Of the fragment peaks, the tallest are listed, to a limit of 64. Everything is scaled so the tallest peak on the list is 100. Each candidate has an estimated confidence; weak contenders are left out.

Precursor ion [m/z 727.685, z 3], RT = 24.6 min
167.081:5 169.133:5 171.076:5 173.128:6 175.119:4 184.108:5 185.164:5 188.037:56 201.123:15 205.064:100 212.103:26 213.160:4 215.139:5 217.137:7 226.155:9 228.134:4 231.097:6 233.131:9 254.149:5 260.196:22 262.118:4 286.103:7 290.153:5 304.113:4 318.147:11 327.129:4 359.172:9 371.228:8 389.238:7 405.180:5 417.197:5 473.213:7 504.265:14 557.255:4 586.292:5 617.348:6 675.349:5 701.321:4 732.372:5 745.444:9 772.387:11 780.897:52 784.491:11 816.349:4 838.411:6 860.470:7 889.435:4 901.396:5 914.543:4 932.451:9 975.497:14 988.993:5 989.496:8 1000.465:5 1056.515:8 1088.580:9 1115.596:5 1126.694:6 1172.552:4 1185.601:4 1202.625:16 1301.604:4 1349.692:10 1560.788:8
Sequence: GM(ox)ISTDPNFNLDDKIDEIK
Probability: 99%
Close rivals: n/a
Modified residues: oxidation on M2; Backbone bonds with an ion: 16 of 18; Stretches of unproven order: G1-M2, I18-K19
Identified fragments: y2 = 260.196, y3 = 389.238, y4 = 504.265, y5 = 617.348, y6 = 745.444, y7 = 860.470, y8 = 975.497, y9 = 1088.580, y10 = 1202.625, y11 = 1349.692, y11^2 = 675.349, y12^2 = 732.372, y13 = 1560.788, y13^2 = 780.897, y14^2 = 838.411, y16^2 = 932.451, y17^2 = 988.993, b2 = 205.064, b3 = 318.147, b4 = 405.180, y3-H2O = 371.228, y10-NH3 = 1185.601, y13-NH3^2 = 772.387, b3-CH4SO = 254.149, b6-CH4SO = 557.255, a3 = 290.153, IS-CO internal = 173.128, PN-CO internal = 184.108, IS internal = 201.123, PN internal = 212.103, NL internal = 228.134, NF internal = 262.118, STD-H2O internal = 286.103, STD internal = 304.113, DPN internal = 327.129, PNF internal = 359.172, ISTD internal = 417.197, PNFN internal = 473.213, PNFNLD internal = 701.321, y17^2 M+1 = 989.496

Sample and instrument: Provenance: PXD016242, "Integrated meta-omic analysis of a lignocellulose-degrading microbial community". A cellulose-degrading, methane-producing microbial consortium (SEM1b) enriched from a biogas reactor was grown on spruce cellulose and sampled over its life cycle at eight time points in triplicate flasks. Metaproteomics, with metatranscriptomics and metabolomics, was used to estimate absolute protein and RNA levels and protein-to-RNA ratios per population over time. Sample details: organism: SEM1b microbial consortium (Ruminiclostridium thermocellum, Coprothermobacter proteolyticus, Methanothermobacter thermautotrophicus and others); material: cells from culture; medium: spruce cellulose medium; time: 18 h. The protease here was trypsin. MS instrument: Q Exactive | fragmentation: HCD.